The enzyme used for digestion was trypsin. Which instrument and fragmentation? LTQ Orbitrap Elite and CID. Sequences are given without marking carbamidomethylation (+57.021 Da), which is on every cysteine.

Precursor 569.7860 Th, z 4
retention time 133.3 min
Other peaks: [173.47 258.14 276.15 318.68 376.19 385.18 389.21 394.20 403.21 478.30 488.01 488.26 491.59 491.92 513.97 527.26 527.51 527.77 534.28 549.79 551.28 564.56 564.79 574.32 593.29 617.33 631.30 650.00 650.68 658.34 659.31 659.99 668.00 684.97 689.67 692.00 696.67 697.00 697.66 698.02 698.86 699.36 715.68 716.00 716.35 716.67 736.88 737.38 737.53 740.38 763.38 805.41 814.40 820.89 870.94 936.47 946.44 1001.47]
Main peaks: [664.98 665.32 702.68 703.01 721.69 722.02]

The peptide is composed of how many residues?
Peptide length = 19 residues.

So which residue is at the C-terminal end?
K, that is, lysine.

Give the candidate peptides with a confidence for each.
IGITNHDEYSLVRELMEEK 99%

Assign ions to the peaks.
276.15 y2 | 617.33 y10²⁺ | 698.86 y11²⁺ | 763.38 y12²⁺ | 820.89 y13²⁺ | 593.29 y14³⁺ | 946.44 y15²⁺ | 631.30 y15³⁺ | 664.98 y16³⁺ | 702.68 y17³⁺ | 527.26 y17⁴⁺ | 721.69 y18³⁺ | 318.68 b6²⁺ | 376.19 b7²⁺ | 814.40 b14²⁺ | 870.94 b15²⁺ | 936.47 b16²⁺ | 258.14 y2-H2O | 805.41 b14-H2O²⁺ | 527.51 y17⁴⁺ iso1 | 527.77 y17⁴⁺ iso2 | 665.32 y16³⁺ iso1 | 703.01 y17³⁺ iso1 | 722.02 y18³⁺ iso1